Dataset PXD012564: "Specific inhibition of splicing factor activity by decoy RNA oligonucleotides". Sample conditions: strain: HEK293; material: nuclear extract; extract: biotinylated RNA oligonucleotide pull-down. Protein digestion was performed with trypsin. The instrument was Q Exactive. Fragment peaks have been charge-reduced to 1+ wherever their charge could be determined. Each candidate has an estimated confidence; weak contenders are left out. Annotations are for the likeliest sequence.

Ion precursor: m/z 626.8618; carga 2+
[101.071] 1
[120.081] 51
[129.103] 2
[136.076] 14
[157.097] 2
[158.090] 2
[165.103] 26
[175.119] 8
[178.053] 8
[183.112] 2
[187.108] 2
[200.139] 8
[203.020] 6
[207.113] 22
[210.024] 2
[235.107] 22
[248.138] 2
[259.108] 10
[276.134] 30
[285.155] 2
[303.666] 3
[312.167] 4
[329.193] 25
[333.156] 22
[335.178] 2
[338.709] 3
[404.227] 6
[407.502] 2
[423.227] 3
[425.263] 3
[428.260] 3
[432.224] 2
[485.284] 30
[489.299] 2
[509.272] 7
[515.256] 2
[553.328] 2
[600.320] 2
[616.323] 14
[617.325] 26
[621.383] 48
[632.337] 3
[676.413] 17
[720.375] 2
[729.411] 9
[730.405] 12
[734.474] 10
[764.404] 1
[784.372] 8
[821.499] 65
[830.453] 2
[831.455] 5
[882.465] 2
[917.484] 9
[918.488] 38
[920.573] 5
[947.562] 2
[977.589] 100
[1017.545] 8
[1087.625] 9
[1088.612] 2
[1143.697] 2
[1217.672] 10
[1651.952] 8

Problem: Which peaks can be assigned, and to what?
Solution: 101.071 is Q immonium | 120.081 is F immonium | 129.103 is internal GV-CO | 157.097 is internal GV | 175.119 is y1 | 187.108 is internal VS | 248.138 is a2 | 259.108 is b2-NH3 | 276.134 is b2 | 285.155 is internal QGV | 333.156 is b3 | 404.227 is a4 | 425.263 is y3 | 432.224 is b4 | 489.299 is y9^2 | 553.328 is y10^2 | 621.383 is y5 | 632.337 is b6 | 734.474 is y6 | 821.499 is y7 | 920.573 is y8 | 977.589 is y9 | 1088.612 is y10-NH3

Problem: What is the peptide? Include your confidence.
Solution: FQGVSLPVHLR - 0.99

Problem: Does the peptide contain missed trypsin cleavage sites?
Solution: None present.

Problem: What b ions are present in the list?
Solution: b2, b3, b4 and b6.

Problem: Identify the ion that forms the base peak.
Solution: m/z 977.589 is y9: the last 9 residues (GVSLPVHLR), charge 1+.